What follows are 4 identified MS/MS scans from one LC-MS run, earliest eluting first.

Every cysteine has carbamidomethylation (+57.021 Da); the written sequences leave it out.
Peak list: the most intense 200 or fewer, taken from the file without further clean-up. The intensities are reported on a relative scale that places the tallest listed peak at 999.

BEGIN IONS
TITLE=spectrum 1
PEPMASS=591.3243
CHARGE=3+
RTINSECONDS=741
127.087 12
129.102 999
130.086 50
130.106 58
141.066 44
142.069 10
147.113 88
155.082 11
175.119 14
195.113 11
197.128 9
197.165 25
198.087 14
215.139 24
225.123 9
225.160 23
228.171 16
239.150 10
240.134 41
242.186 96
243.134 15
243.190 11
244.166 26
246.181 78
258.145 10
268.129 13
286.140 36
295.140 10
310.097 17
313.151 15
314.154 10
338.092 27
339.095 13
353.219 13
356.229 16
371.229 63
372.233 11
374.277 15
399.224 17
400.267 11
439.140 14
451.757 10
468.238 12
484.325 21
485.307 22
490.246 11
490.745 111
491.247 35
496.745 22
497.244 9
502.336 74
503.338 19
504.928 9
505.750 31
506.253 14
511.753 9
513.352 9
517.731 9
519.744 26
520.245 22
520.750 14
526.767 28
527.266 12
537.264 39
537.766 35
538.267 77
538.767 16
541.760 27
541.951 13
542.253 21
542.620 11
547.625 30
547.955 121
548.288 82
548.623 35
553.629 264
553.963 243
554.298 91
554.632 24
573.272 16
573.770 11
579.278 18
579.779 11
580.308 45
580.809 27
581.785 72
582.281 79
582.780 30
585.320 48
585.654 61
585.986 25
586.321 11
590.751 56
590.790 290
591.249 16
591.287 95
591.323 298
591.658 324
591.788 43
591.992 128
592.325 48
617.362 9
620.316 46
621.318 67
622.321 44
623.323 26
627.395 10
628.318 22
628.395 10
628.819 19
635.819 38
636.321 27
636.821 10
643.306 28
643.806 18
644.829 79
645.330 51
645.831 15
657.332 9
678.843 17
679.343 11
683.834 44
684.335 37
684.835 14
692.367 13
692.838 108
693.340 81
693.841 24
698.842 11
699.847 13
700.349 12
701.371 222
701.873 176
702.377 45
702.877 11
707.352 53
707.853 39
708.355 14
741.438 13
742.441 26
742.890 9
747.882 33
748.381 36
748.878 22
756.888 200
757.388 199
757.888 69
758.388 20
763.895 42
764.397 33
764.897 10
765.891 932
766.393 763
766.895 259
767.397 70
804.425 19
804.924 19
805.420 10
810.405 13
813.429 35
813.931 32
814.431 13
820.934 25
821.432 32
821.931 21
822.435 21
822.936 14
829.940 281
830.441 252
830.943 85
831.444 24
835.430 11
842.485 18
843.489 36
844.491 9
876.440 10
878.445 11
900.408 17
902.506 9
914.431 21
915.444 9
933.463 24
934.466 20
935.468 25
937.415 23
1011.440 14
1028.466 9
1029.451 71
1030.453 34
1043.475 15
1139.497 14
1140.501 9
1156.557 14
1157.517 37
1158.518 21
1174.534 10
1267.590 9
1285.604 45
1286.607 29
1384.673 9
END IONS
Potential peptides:
1. IKELEQEREDQKVK | very strong
Peak assignments:
129.102 → y1-H2O
130.086 → y1-NH3
130.106 → y1-H2O 13C
147.113 → y1
215.139 → internal-EL-CO
225.123 → internal-EL-H2O
225.160 → b2-NH3
228.171 → y2-H2O
240.134 → internal-KE-H2O
242.186 → b2
243.134 → internal-EL
243.190 → b2 13C
246.181 → y2
258.145 → internal-KE
353.219 → b3-H2O
356.229 → internal-QKV
371.229 → b3
372.233 → b3 13C
374.277 → y3
451.757 → y7²⁺
484.325 → y4-H2O
485.307 → y4-NH3
502.336 → y4
503.338 → y4 13C
553.629 → y13³⁺
553.963 → y13³⁺ 13C
554.298 → y13³⁺ 13C2
554.632 → y13³⁺ 13C3
580.308 → y9²⁺
580.809 → y9²⁺ 13C
585.320 → parent-H2O³⁺
585.654 → parent-NH3³⁺
585.986 → parent-NH3³⁺ 13C
586.321 → parent-NH3³⁺ 13C2
591.323 → parent³⁺
591.658 → parent³⁺ 13C
591.992 → parent³⁺ 13C2
592.325 → parent³⁺ 13C3
617.362 → y5
635.819 → b10²⁺
636.321 → b10²⁺ 13C
636.821 → b10²⁺ 13C2
644.829 → y10²⁺
645.330 → y10²⁺ 13C
645.831 → y10²⁺ 13C2
692.367 → y11-H2O²⁺
699.847 → b11²⁺
700.349 → b11²⁺ 13C
701.371 → y11²⁺
701.873 → y11²⁺ 13C
702.377 → y11²⁺ 13C2
702.877 → y11²⁺ 13C3
756.888 → y12-H2O²⁺
757.388 → y12-H2O²⁺ 13C
757.888 → y12-H2O²⁺ 13C2
758.388 → y12-H2O²⁺ 13C3
763.895 → b12²⁺
764.397 → b12²⁺ 13C
764.897 → b12²⁺ 13C2
765.891 → y12²⁺
766.393 → y12²⁺ 13C
766.895 → y12²⁺ 13C2
767.397 → y12²⁺ 13C3
804.425 → b13-H2O²⁺
804.924 → b13-H2O²⁺ 13C
805.420 → b13-H2O²⁺ 13C2
813.429 → b13²⁺
813.931 → b13²⁺ 13C
814.431 → b13²⁺ 13C2
820.934 → y13-H2O²⁺
821.432 → y13-NH3²⁺
821.931 → y13-NH3²⁺ 13C
822.435 → y13-NH3²⁺ 13C2
822.936 → y13-NH3²⁺ 13C3
829.940 → y13²⁺
830.441 → y13²⁺ 13C
830.943 → y13²⁺ 13C2
831.444 → y13²⁺ 13C3
902.506 → y7

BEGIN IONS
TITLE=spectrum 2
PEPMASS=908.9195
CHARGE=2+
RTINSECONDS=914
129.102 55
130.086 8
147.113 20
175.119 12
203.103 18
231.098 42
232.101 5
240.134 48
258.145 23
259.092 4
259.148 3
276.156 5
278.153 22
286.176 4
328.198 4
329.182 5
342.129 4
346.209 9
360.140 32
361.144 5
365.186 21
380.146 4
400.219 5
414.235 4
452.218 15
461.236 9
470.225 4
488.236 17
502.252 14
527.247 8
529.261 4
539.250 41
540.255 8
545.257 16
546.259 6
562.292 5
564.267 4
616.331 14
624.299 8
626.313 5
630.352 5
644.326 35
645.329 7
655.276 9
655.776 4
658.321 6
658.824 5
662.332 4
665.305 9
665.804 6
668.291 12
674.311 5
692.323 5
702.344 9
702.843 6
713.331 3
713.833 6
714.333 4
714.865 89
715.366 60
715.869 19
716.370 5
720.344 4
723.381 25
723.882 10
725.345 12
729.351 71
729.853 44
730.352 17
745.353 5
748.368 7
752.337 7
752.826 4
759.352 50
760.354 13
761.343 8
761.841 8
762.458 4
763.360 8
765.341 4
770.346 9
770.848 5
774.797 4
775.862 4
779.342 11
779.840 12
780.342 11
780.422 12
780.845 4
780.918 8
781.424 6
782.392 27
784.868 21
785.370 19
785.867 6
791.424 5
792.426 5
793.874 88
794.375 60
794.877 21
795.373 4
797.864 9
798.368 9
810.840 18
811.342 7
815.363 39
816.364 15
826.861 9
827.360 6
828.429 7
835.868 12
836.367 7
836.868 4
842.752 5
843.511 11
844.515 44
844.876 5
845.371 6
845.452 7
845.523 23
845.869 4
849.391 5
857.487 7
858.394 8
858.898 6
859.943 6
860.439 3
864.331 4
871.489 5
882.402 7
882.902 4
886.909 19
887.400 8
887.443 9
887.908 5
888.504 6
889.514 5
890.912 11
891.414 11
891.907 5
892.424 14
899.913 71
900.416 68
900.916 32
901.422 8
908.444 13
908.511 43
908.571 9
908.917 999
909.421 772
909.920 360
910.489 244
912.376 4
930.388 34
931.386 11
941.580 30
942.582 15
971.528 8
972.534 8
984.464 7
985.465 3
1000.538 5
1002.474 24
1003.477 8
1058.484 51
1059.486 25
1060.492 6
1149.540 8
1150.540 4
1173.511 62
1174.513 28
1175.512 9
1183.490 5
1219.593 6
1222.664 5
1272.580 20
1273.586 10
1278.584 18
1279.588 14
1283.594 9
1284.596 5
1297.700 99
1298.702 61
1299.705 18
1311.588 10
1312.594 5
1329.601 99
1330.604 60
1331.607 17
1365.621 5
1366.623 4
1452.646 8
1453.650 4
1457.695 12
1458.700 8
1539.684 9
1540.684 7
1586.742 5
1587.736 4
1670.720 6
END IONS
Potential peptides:
1. TEEKGVDKDFESSSMK | very strong
Peak assignments:
129.102 → y1-H2O
130.086 → y1-NH3
147.113 → y1
203.103 → a2
231.098 → b2
232.101 → b2 13C
240.134 → internal-EK-H2O
258.145 → internal-EK
259.092 → internal-EE
259.148 → internal-EK 13C
278.153 → y2
342.129 → b3-H2O
360.140 → b3
361.144 → b3 13C
365.186 → y3
400.219 → internal-KGVD
414.235 → internal-EKGV
452.218 → y4
470.225 → b4-H2O
488.236 → b4
527.247 → b5-H2O
539.250 → y5
540.255 → y5 13C
545.257 → b5
546.259 → b5 13C
616.331 → a6
626.313 → b6-H2O
644.326 → b6
645.329 → b6 13C
665.305 → y12²⁺
665.804 → y12²⁺ 13C
668.291 → y6
674.311 → b12-H2O²⁺
720.344 → y13-H2O²⁺
729.351 → y13²⁺
729.853 → y13²⁺ 13C
730.352 → y13²⁺ 13C2
759.352 → b7
760.354 → b7 13C
761.343 → b14-H2O²⁺
761.841 → b14-H2O²⁺ 13C
770.346 → b14²⁺
770.848 → b14²⁺ 13C
784.868 → y14-H2O²⁺
785.370 → y14-H2O²⁺ 13C
785.867 → y14-H2O²⁺ 13C2
793.874 → y14²⁺
794.375 → y14²⁺ 13C
794.877 → y14²⁺ 13C2
795.373 → y14²⁺ 13C3
815.363 → y7
816.364 → y7 13C
826.861 → b15-H2O²⁺
827.360 → b15-H2O²⁺ 13C
835.868 → b15²⁺
836.367 → b15²⁺ 13C
836.868 → b15²⁺ 13C2
849.391 → y15-H2O²⁺
858.394 → y15²⁺
858.898 → y15²⁺ 13C
887.443 → b8
899.913 → parent-H2O²⁺
900.416 → parent-H2O²⁺ 13C
900.916 → parent-H2O²⁺ 13C2
901.422 → parent-H2O²⁺ 13C3
908.917 → parent²⁺
909.421 → parent²⁺ 13C
909.920 → parent²⁺ 13C2
912.376 → y8-H2O
930.388 → y8
931.386 → y8 13C
984.464 → b9-H2O
985.465 → b9-H2O 13C
1002.474 → b9
1003.477 → b9 13C
1058.484 → y9
1059.486 → y9 13C
1060.492 → y9 13C2
1149.540 → b10
1150.540 → b10 13C
1173.511 → y10
1174.513 → y10 13C
1175.512 → y10 13C2
1272.580 → y11
1273.586 → y11 13C
1278.584 → b11
1279.588 → b11 13C
1311.588 → y12-H2O
1312.594 → y12-H2O 13C
1329.601 → y12
1330.604 → y12 13C
1331.607 → y12 13C2
1365.621 → b12
1366.623 → b12 13C
1452.646 → b13
1453.650 → b13 13C
1457.695 → y13
1458.700 → y13 13C
1539.684 → b14
1540.684 → b14 13C
1586.742 → y14
1587.736 → y14 13C
1670.720 → b15

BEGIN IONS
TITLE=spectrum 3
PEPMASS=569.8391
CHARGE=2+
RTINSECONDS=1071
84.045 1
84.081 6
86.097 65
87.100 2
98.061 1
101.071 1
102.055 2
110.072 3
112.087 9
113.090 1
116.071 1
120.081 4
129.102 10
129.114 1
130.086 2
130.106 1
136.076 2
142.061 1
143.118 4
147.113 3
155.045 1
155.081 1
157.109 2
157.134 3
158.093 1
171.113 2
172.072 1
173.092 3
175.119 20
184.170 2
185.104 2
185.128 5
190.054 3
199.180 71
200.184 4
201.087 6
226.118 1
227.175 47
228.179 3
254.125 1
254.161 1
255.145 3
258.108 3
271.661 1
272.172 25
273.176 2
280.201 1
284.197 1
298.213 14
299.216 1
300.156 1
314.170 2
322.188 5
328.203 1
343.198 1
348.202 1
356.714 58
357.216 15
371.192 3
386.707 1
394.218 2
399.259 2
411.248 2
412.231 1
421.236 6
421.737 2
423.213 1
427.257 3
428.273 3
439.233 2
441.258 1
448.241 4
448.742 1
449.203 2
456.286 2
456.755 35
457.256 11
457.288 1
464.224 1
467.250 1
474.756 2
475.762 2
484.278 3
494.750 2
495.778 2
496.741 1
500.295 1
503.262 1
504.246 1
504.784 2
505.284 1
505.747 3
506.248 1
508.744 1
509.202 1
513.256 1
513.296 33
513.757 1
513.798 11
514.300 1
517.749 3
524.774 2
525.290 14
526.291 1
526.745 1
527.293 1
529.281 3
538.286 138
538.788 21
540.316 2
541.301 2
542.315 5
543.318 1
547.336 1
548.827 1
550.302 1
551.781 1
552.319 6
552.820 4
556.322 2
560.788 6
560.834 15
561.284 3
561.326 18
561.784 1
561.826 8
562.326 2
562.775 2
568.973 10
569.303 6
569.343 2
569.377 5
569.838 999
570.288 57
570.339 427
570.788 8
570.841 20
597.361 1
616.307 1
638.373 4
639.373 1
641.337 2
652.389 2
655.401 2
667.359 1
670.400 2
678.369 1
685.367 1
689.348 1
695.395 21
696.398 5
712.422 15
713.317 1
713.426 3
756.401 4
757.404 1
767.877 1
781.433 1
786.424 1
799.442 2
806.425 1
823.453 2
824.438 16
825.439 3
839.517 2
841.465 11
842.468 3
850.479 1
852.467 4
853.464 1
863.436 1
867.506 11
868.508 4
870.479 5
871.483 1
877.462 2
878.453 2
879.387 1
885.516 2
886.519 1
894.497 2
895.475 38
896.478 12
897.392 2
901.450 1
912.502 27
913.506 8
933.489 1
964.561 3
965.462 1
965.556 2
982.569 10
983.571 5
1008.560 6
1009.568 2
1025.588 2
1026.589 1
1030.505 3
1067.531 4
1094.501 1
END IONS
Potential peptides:
1. LLAEGINRPR | very strong
Peak assignments:
84.045 → imm E-H2O
86.097 → imm L/I
87.100 → imm L/I 13C
102.055 → imm E
112.087 → imm R-NH3
113.090 → imm R-NH3 13C
129.114 → imm R
143.118 → internal-GI-CO
157.109 → y1-H2O
157.134 → internal-LA-CO
158.093 → y1-NH3
171.113 → internal-GI
173.092 → internal-AE-CO
175.119 → y1
185.128 → internal-LA
199.180 → a2
200.184 → a2 13C
201.087 → internal-AE
227.175 → b2
228.179 → b2 13C
254.161 → y2-H2O
255.145 → y2-NH3
258.108 → internal-AEG
272.172 → y2
273.176 → y2 13C
280.201 → b3-H2O
298.213 → b3
299.216 → b3 13C
300.156 → internal-EGI
314.170 → internal-LAE
328.203 → y5²⁺
348.202 → y6-NH3²⁺
356.714 → y6²⁺
357.216 → y6²⁺ 13C
371.192 → internal-LAEG
399.259 → a4
411.248 → y3-NH3
412.231 → y7-H2O²⁺
421.236 → y7²⁺
421.737 → y7²⁺ 13C
427.257 → b4
428.273 → y3
441.258 → internal-GINR
448.241 → y8-NH3²⁺
448.742 → y8-NH3²⁺ 13C
456.755 → y8²⁺
457.256 → y8²⁺ 13C
484.278 → b5
504.784 → y9-NH3²⁺
505.284 → y9-NH3²⁺ 13C
513.296 → y9²⁺
513.798 → y9²⁺ 13C
514.300 → y9²⁺ 13C2
525.290 → y4-NH3
526.291 → y4-NH3 13C
527.293 → y4-NH3 13C2
542.315 → y4
543.318 → y4 13C
560.834 → parent-H2O²⁺
561.326 → parent-NH3²⁺
561.826 → parent-NH3²⁺ 13C
562.326 → parent-NH3²⁺ 13C2
569.838 → parent²⁺
570.339 → parent²⁺ 13C
570.841 → parent²⁺ 13C2
597.361 → b6
638.373 → y5-NH3
639.373 → y5-NH3 13C
655.401 → y5
695.395 → y6-NH3
696.398 → y6-NH3 13C
712.422 → y6
713.426 → y6 13C
823.453 → y7-H2O
824.438 → y7-NH3
825.439 → y7-NH3 13C
841.465 → y7
842.468 → y7 13C
850.479 → b8-NH3
867.506 → b8
868.508 → b8 13C
894.497 → y8-H2O
895.475 → y8-NH3
896.478 → y8-NH3 13C
912.502 → y8
913.506 → y8 13C
964.561 → b9
965.556 → b9 13C
1008.560 → y9-NH3
1009.568 → y9-NH3 13C
1025.588 → y9
1026.589 → y9 13C

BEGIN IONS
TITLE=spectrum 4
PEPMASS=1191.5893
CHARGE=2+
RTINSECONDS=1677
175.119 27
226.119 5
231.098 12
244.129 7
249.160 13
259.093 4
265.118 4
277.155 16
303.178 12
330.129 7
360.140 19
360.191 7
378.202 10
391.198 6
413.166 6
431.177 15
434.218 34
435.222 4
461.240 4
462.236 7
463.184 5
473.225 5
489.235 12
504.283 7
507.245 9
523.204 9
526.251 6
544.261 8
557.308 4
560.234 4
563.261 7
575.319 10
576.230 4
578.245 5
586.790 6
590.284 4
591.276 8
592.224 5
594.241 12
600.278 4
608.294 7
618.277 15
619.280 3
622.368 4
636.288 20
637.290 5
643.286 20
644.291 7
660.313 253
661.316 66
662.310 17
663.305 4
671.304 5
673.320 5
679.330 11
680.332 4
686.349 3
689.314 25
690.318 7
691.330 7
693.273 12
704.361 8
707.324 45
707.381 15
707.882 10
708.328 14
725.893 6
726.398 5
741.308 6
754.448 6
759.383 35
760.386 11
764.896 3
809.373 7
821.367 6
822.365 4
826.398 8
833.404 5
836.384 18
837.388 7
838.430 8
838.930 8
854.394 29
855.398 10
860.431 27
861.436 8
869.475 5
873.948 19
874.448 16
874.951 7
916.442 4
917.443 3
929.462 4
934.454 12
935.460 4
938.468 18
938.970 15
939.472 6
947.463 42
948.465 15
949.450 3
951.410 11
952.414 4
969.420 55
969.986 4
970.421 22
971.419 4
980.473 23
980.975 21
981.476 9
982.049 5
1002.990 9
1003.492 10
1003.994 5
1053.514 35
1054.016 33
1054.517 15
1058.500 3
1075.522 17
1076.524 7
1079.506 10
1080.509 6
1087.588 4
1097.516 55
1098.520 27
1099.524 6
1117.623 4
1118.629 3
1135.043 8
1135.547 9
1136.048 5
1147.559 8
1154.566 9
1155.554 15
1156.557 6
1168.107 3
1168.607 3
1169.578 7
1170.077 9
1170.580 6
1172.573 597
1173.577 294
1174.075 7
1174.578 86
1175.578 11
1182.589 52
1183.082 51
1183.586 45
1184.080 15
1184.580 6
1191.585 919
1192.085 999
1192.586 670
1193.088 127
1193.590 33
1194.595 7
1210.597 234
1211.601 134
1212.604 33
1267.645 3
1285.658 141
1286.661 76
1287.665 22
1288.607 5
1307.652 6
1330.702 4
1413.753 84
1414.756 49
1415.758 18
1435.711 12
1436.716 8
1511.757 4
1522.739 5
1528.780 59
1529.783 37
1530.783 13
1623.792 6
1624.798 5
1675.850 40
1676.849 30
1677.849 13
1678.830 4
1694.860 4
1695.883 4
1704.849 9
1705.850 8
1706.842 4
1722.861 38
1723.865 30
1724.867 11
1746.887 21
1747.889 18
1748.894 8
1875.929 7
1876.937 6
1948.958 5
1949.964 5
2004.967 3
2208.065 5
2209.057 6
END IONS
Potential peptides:
1. LYTEEAFDKLPQSTVPEMQR | very strong
Peak assignments:
175.119 → y1
226.119 → internal-PQ
231.098 → internal-TE
244.129 → internal-DK
249.160 → a2
259.093 → internal-EE
265.118 → internal-YT
277.155 → b2
303.178 → y2
330.129 → internal-EEA
360.140 → internal-TEE
360.191 → b3-H2O
378.202 → b3
391.198 → internal-FDK
431.177 → internal-TEEA
434.218 → y3
435.222 → y3 13C
462.236 → internal-AFDK
463.184 → internal-EAFD
489.235 → b4-H2O
504.283 → internal-FDKL
507.245 → b4
523.204 → internal-YTEE
563.261 → y4
586.790 → y10²⁺
608.294 → a5
618.277 → b5-H2O
619.280 → b5-H2O 13C
636.288 → b5
637.290 → b5 13C
643.286 → y5-NH3
644.291 → y5-NH3 13C
660.313 → y5
661.316 → y5 13C
679.330 → a6
680.332 → a6 13C
689.314 → b6-H2O
690.318 → b6-H2O 13C
707.324 → b6
707.381 → y12²⁺
707.882 → y12²⁺ 13C
708.328 → b6 13C
759.383 → y6
760.386 → y6 13C
764.896 → y13²⁺
826.398 → a7
836.384 → b7-H2O
837.388 → b7-H2O 13C
838.430 → y14²⁺
838.930 → y14²⁺ 13C
854.394 → b7
855.398 → b7 13C
860.431 → y7
861.436 → y7 13C
873.948 → y15²⁺
874.448 → y15²⁺ 13C
874.951 → y15²⁺ 13C2
938.468 → y16²⁺
938.970 → y16²⁺ 13C
939.472 → y16²⁺ 13C2
947.463 → y8
948.465 → y8 13C
951.410 → b8-H2O
952.414 → b8-H2O 13C
969.420 → b8
970.421 → b8 13C
971.419 → b8 13C2
1002.990 → y17²⁺
1003.492 → y17²⁺ 13C
1003.994 → y17²⁺ 13C2
1053.514 → y18²⁺
1054.016 → y18²⁺ 13C
1054.517 → y18²⁺ 13C2
1058.500 → y9-NH3
1075.522 → y9
1076.524 → y9 13C
1079.506 → b9-H2O
1080.509 → b9-H2O 13C
1097.516 → b9
1098.520 → b9 13C
1099.524 → b9 13C2
1135.043 → y19²⁺
1135.547 → y19²⁺ 13C
1136.048 → y19²⁺ 13C2
1154.566 → y10-H2O
1155.554 → y10-NH3
1156.557 → y10-NH3 13C
1172.573 → y10
1173.577 → y10 13C
1174.578 → y10 13C2
1175.578 → y10 13C3
1182.589 → parent-H2O²⁺
1183.082 → parent-H2O²⁺ 13C
1183.586 → parent-H2O²⁺ 13C2
1184.080 → parent-H2O²⁺ 13C3
1191.585 → parent²⁺
1192.085 → parent²⁺ 13C
1192.586 → parent²⁺ 13C2
1193.088 → parent²⁺ 13C3
1210.597 → b10
1211.601 → b10 13C
1212.604 → b10 13C2
1267.645 → y11-H2O
1285.658 → y11
1286.661 → y11 13C
1287.665 → y11 13C2
1307.652 → b11
1413.753 → y12
1414.756 → y12 13C
1415.758 → y12 13C2
1435.711 → b12
1436.716 → b12 13C
1511.757 → y13-NH3
1522.739 → b13
1528.780 → y13
1529.783 → y13 13C
1530.783 → y13 13C2
1623.792 → b14
1624.798 → b14 13C
1675.850 → y14
1676.849 → y14 13C
1677.849 → y14 13C2
1694.860 → a15
1704.849 → b15-H2O
1705.850 → b15-H2O 13C
1706.842 → b15-H2O 13C2
1722.861 → b15
1723.865 → b15 13C
1724.867 → b15 13C2
1746.887 → y15
1747.889 → y15 13C
1748.894 → y15 13C2
1875.929 → y16
1876.937 → y16 13C
1948.958 → b17
1949.964 → b17 13C
2004.967 → y17
2208.065 → b19
2209.057 → b19 13C

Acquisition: The origin of the sample is Homo sapiens. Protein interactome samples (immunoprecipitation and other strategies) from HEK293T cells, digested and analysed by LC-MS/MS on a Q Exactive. Proteins were digested with trypsin. Note that fragmentation was by HCD.